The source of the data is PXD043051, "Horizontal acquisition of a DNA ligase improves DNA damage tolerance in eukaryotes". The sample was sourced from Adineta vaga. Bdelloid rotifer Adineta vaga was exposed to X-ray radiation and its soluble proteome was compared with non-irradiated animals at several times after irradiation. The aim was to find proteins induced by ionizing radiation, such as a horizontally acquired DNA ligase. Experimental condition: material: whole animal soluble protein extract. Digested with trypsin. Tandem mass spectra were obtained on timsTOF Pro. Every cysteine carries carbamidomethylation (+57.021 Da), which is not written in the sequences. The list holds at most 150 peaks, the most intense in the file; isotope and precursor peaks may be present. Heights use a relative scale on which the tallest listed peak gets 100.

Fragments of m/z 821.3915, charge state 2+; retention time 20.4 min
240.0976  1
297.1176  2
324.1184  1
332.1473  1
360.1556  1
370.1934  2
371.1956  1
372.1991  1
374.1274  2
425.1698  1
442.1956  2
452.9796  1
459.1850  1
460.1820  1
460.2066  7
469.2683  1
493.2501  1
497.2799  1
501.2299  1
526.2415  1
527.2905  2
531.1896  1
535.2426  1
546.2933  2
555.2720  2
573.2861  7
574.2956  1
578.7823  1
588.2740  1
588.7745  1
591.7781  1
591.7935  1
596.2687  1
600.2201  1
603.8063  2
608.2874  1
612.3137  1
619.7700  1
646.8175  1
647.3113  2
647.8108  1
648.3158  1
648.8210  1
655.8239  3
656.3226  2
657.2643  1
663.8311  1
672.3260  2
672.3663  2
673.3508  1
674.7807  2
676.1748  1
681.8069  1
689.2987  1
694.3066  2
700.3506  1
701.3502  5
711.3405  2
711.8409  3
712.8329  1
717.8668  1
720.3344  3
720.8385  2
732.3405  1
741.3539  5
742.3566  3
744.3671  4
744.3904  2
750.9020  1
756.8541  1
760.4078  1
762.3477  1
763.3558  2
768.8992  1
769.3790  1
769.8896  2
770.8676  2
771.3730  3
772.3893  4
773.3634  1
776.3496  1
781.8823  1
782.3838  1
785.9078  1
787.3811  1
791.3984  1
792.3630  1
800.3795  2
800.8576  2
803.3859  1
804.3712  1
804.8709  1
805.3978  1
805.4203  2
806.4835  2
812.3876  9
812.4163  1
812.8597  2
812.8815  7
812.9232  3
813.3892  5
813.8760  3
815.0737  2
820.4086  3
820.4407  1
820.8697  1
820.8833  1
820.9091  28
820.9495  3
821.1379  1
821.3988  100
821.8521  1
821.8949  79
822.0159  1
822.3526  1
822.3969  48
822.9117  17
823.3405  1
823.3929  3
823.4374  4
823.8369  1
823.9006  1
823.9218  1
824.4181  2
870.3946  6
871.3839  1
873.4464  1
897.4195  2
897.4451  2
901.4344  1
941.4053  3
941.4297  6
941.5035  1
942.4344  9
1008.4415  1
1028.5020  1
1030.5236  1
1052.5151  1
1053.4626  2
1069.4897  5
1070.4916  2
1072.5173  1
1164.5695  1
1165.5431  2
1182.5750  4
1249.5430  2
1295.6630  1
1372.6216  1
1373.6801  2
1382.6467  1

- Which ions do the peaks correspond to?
  332.1473 [b3] | 371.1956 [EQL internal] | 442.1956 [b4-18] | 460.2066 [b4] | 497.2799 [y4] | 526.2415 [y9-18^2] | 535.2426 [y9^2] | 555.2720 [b5-18] | 573.2861 [b5] | 591.7935 [y10^2] | 612.3137 [y5] | 646.8175 [y11-18^2] | 647.3113 [y11-17^2] | 647.8108 [y11-17^2 13C] | 648.3158 [y11-17^2 13C2] | 648.8210 [y11-17^2 13C3] | 655.8239 [y11^2] | 656.3226 [y11^2 13C] | 673.3508 [a6] | 701.3502 [b6] | 711.3405 [y12-18^2] | 711.8409 [y12-17^2] | 720.3344 [y12^2] | 720.8385 [y12^2 13C] | 741.3539 [y6] | 742.3566 [y6 13C] | 744.3904 [a7] | 762.3477 [y13-17^2] | 770.8676 [y13^2] | 771.3730 [y13^2 13C] | 772.3893 [b7] | 812.3876 [parent-18^2] | 870.3946 [y7] | 901.4344 [b8] | 941.4297 [y8] | 1069.4897 [y9] | 1070.4916 [y9 13C] | 1164.5695 [y10-18] | 1165.5431 [y10-17] | 1182.5750 [y10]

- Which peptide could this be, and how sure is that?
  * TTEQLQAEEDKVNH [99%]

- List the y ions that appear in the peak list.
  y4, y5, y6, y7, y8, y9, y10, y11, y12 and y13.